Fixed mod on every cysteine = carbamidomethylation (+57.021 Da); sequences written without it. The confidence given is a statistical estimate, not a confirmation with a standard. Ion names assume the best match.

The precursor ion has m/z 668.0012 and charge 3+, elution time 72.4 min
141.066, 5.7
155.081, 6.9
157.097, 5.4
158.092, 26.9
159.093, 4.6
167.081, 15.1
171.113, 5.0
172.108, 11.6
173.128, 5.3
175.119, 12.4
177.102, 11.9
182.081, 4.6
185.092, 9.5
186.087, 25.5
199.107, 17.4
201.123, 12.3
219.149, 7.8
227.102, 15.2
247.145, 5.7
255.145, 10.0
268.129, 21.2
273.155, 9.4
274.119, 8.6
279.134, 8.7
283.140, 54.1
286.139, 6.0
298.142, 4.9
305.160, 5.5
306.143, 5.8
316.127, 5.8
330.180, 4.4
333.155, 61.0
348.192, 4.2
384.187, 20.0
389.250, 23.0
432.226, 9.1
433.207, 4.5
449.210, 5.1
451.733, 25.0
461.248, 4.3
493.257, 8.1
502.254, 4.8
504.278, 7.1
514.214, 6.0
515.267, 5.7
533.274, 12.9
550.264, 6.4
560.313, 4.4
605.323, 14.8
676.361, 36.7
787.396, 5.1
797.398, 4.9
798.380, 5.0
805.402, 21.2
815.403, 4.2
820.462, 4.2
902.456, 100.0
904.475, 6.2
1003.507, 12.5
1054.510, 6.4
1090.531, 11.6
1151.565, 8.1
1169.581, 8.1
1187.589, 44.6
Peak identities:
175.12,y1 +R
389.25,y3 +IT
504.28,y4 +D
605.32,y5 +T
676.36,y6 +A
805.40,y7 +E
902.46,y8 +P
451.73,y8^2+
1003.51,y9 +T
502.25,y9^2+
1090.53,y10 +S
1187.59,y11 +P
186.09,b2 +NA
333.16,b3 +F
432.23,b4 +V
533.27,b5 +T
815.40,b8 +PGQ
787.40,y7-H2O
1169.58,y11-H2O
316.13,b3-NH3
797.40,b8-H2O
798.38,b8-NH3
158.09,a2
305.16,a3
155.08,internal PG
157.10,internal PS-CO
167.08,internal PS-H2O
171.11,internal TP-CO
173.13,internal VT-CO
185.09,internal PS
199.11,internal TP
201.12,internal VT
219.15,internal FV-CO
227.10,internal PE
247.15,internal FV
268.13,internal PST-H2O
283.14,internal PGQ
286.14,internal PST
298.14,internal PEA
330.18,internal FVT-H2O
348.19,internal FVT
384.19,internal TPGQ
514.21,internal PEATD
Candidate: NAFVTPGQPSTPEATDITR (0.99)
Mods: none; Mass error: +0.7 ppm; Intensity explained: 83%; Backbone bonds with an ion: 14 of 18; Observed mass: 2000.982 Da; Order not shown by the fragments: N1-A2, P6-Q8, I17-T18

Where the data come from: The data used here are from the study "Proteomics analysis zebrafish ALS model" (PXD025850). organism=Danio rerio. The sample: material: whole larvae; time: 6 days post fertilization. The digestion used trypsin. Spectra from Q Exactive.